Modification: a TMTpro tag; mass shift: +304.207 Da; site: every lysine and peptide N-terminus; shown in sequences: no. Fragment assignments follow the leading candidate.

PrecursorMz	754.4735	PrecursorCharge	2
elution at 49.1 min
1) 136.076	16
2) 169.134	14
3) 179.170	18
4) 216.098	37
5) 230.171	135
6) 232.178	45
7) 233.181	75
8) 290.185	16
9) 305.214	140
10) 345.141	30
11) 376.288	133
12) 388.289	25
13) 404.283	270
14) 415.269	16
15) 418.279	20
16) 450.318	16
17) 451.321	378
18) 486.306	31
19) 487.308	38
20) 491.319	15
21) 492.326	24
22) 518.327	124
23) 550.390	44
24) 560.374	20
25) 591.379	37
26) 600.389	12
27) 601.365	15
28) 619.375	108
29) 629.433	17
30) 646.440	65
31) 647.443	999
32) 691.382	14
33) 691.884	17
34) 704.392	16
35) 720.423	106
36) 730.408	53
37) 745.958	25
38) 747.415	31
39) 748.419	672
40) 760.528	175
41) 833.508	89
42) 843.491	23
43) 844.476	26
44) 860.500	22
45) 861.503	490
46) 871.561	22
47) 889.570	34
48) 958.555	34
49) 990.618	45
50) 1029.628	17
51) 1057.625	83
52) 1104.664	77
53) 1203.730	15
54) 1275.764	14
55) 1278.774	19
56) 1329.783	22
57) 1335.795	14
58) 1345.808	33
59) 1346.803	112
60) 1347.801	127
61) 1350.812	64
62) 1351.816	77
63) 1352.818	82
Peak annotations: 451.321 [y1 +K], 550.390 [y2 +V], 647.443 [y3 +P], 760.528 [y4 +L], 889.570 [y5 +E], 990.618 [y6 +T], 1104.664 [y7 +N], 404.283 [b1 +V], 518.327 [b2 +N], 619.375 [b3 +T], 748.419 [b4 +E], 861.503 [b5 +L], 958.555 [b6 +P], 1057.625 [b7 +V], 629.433 [y3-18], 871.561 [y5-18], 601.365 [b3-18], 730.408 [b4-18], 843.491 [b5-18], 844.476 [b5-17], 376.288 [a1], 591.379 [a3], 720.423 [a4], 833.508 [a5], 1029.628 [a7], 745.958 [parent-17^2], 216.098 [int NT], 345.141 [int NTE], 305.214 [cleaved tag]
Putative IDs:
1) VNTELPVK	very strong, 99%
Chemical formula: C56[13C]14H120N12[15N]4O19; Backbone bonds with an ion: 7 of 7; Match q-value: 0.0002; Protein: Myomesin-1 (Myom1, Q62234); Protein positions: 666-673; Taxon: Mus musculus; Measured neutral mass: 1506.932 Da; Residues whose order the peaks leave open: none

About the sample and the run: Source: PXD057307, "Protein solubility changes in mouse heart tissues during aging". This one is from Mus musculus. Sample details: material: heart tissue; fraction: 40. The protease here was trypsin. How were the spectra acquired? On Q Exactive HF, using HCD.